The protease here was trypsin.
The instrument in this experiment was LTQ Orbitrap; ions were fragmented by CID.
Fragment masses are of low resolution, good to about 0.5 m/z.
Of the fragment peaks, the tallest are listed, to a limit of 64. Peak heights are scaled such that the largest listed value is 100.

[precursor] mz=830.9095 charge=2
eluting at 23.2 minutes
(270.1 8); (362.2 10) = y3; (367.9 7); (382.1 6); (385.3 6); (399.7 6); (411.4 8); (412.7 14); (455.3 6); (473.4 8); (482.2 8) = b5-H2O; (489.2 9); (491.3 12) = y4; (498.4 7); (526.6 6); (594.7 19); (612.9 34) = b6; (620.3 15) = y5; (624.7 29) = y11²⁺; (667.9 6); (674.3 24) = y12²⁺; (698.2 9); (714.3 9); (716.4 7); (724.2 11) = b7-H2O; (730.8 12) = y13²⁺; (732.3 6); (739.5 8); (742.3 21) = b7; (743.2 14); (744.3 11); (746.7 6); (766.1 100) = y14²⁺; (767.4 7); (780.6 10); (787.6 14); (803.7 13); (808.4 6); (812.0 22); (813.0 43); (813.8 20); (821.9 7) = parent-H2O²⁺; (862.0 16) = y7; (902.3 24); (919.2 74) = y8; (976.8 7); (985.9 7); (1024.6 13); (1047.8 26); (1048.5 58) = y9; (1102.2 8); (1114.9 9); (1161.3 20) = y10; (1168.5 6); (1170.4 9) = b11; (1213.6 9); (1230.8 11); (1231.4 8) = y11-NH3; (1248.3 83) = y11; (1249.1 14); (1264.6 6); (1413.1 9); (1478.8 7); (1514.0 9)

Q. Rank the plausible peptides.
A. EALVSLEGNQEENTK, very strong, 99%

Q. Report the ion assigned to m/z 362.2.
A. m/z 362.2: y3, the last 3 residues (NTK), charge 1+.

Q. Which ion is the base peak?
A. Ion: y14²⁺. m/z: 766.1. Corresponds to the last 14 residues (ALVSLEGNQEENTK), charge 2+.